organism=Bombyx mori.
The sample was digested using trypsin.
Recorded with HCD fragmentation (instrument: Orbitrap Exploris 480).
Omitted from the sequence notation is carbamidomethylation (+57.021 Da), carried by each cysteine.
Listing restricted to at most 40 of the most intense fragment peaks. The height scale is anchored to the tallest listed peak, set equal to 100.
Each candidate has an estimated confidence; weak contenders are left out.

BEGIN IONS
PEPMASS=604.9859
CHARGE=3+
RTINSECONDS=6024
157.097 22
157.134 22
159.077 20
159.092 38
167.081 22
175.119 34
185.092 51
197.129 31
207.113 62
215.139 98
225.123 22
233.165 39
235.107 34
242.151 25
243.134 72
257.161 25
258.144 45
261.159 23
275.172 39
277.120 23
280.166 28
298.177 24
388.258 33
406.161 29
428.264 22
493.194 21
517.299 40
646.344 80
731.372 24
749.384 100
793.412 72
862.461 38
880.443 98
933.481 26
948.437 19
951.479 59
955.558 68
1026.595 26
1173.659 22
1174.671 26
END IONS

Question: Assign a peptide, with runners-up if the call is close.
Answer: IKDFSSALASFEELQK (secure)

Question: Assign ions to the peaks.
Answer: 275.17 y(2)+, 388.26 y(3)+, 517.30 y(4)+, 646.34 y(5)+, 793.41 y(6)+, 880.44 y(7)+, 951.48 y(8)+, 749.38 b(7)+, 862.46 b(8)+, 257.16 y(2)-H2O+, 258.14 y(2)-NH3+, 731.37 b(7)-H2O+, 159.08 SA internal, 207.11 FS-CO internal, 215.14 EL-CO internal, 225.12 EL-H2O internal, 235.11 FS internal, 242.15 LQ internal, 243.13 EL internal, 277.12 FE internal, 406.16 FEE internal, 493.19 SFEE internal

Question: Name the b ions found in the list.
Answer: b7 and b8.

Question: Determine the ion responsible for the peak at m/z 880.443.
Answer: m/z 880.443 is identified as y(7)+, representing the last 7 residues (SFEELQK), charge 1+.